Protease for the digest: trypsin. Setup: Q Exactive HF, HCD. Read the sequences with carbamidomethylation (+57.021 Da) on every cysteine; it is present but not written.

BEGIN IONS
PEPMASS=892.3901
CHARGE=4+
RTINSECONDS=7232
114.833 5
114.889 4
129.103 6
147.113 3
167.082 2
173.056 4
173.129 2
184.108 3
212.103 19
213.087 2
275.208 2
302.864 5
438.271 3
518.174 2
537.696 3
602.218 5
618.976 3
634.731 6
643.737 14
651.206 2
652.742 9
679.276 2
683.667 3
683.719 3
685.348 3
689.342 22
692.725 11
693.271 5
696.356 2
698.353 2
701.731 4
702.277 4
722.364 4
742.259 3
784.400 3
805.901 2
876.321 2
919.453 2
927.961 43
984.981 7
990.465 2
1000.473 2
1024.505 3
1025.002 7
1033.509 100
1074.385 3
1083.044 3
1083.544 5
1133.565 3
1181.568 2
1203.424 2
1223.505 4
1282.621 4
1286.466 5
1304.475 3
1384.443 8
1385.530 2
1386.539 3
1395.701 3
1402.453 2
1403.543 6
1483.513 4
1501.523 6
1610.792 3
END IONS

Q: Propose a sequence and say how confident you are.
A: GDEDTKDDS[Phospho]EETVPNPFSQLTDQELEEYKK - 99%

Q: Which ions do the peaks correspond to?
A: 1033.509 (y17(2+)), 927.961 (y15(2+)), 689.342 (y17(3+)), 212.103 (int(PN)), 692.725 (b12-H2O(2+)), 652.742 (b12-H3PO4(2+)), 1384.443 (b12-H2O), 984.981 (y16(2+)), 1025.002 (y17-NH3(2+)), 1403.543 (b13-H3PO4), 1501.523 (b13), 129.103 (y1-H2O), 1083.544 (y18(2+) isotope), 602.218 (b11-H3PO4(2+)), 1483.513 (b13-H2O), 173.056 (b2), 1282.621 (y10), 701.731 (b12(2+)), 702.277 (b13-H3PO4(2+)), 722.364 (y18(3+)), 1024.505 (y17-H2O(2+)), 184.108 (int(PN-CO)), 618.976 (y15(3+)), 1304.475 (b12-H3PO4), 1083.044 (y18(2+)), 1074.385 (b10-H3PO4), 742.259 (b13-H2O(2+)), 1395.701 (y11), 1133.565 (y19(2+)), 147.113 (y1), 537.696 (b10-H3PO4(2+)), 1610.792 (y13), 438.271 (y3), 696.356 (y5), 275.208 (y2), 651.206 (b11(2+)), 1181.568 (y9), 1402.453 (b12), 1203.424 (b11-H3PO4), 698.353 (y11(2+)), 518.174 (b5), 919.453 (y15-NH3(2+)), 805.901 (y13(2+)), 876.321 (b8)

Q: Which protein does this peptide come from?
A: Beta-adducin (ADD2, P35612), residues 541 to 570.